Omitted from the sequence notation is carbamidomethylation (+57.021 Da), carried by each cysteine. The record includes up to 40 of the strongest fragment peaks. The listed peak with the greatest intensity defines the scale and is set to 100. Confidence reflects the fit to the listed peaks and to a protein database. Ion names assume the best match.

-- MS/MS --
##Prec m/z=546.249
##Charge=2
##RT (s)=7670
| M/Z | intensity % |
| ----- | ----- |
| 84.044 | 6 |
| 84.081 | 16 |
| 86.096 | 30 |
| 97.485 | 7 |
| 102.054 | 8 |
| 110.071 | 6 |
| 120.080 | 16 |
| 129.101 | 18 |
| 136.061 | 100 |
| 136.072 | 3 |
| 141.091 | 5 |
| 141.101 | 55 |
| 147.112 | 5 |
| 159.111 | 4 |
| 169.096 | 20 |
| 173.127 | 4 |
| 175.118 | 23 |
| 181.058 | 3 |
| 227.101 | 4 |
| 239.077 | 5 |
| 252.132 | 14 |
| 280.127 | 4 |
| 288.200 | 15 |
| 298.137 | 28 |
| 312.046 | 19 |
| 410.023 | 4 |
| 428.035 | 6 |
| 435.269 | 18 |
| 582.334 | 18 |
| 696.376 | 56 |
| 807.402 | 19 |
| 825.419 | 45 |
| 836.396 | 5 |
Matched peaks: 175.12 -> y1; 288.20 -> y2; 435.27 -> y3; 582.33 -> y4; 696.38 -> y5; 825.42 -> y6; 807.40 -> y6-H2O; 169.10 -> b2-H3PO4; 298.14 -> b3-H3PO4; 239.08 -> a2; 84.04 -> imm. E-H2O; 86.10 -> imm. L/I; 102.05 -> imm. E; 120.08 -> imm. F
Proposed peptides:
* S(ph)VENFFLR (prob. 0.99)
Mods: phosphorylation on S1
Elemental formula: C47H71N12O16P
Share of listed intensity explained: 52%
Bonds covered: 6 of 7
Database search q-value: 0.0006
Order not shown by the fragments: S1-V2

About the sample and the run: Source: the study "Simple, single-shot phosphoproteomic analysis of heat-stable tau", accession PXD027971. Organisms in this study: Macaca mulatta and Rattus norvegicus. Experimental condition: material: dorsolateral prefrontal cortex; time: 25.3 years of age; age group: aged; extract: heat-stable fraction, TiO2 phosphopeptide enrichment. Protein cleavage by trypsin. The mass spectrometer was Q Exactive.